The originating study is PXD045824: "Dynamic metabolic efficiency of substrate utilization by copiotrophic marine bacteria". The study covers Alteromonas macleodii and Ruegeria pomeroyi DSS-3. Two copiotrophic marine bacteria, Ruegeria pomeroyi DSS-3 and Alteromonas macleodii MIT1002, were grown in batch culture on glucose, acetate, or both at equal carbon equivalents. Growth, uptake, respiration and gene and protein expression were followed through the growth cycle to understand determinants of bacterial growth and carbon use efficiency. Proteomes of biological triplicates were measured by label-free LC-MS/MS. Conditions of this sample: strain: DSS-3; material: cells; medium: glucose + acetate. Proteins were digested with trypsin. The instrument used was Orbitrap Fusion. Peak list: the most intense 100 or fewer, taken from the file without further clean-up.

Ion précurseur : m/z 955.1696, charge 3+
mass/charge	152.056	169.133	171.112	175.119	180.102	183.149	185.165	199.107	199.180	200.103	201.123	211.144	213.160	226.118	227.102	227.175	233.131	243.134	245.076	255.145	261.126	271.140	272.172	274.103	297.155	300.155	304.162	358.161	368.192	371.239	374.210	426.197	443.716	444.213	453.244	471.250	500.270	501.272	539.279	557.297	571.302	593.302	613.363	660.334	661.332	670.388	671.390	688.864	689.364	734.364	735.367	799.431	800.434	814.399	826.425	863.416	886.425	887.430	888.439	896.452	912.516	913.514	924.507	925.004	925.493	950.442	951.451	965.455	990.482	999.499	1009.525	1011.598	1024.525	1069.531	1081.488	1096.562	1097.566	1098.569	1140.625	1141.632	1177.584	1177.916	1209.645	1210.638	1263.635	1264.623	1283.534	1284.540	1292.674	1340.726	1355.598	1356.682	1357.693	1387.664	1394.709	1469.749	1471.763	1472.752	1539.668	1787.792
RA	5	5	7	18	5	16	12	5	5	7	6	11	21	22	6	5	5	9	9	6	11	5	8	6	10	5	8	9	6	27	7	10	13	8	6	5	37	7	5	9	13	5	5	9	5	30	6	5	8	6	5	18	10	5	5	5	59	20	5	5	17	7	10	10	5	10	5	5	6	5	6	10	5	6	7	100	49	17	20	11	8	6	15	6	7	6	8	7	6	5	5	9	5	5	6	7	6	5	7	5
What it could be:
- ESGLGINPQLNGTIIM(ox)LPIPELNEER (0.99)
Formula: C124H207N33O42S; Error: +2.5 ppm; From protein: Ribosome-recycling factor (frr, Q5LSV2); Residues: 87-112; Organism: Ruegeria pomeroyi; Order not shown by the fragments: E1-G3, L4-I6, N7-Q9, N11-I14, P20-E21, L22-E24
Fragment matches: 175.119 (y1), 304.162 (y2), 660.334 (y5), 886.425 (y7), 443.716 (y7^2), 999.499 (y8), 1096.562 (y9), 1209.645 (y10), 1356.682 (y11), 1469.749 (y12), 274.103 (b3), 557.297 (b6), 896.452 (b9), 1009.525 (b10), 1394.709 (b14), 1292.674 (y11-64), 426.197 (b5-18), 539.279 (b6-18), 1263.635 (b13-18), 1264.623 (b13-17), 374.210 (int IIM(ox)), 453.244 (int INPQ), 444.213 (y7^2+i), 661.332 (y5+i), 887.430 (y7+i), 888.439 (y7+2i), 1097.566 (y9+i), 1098.569 (y9+2i), 1210.638 (y10+i), 1357.693 (y11+i)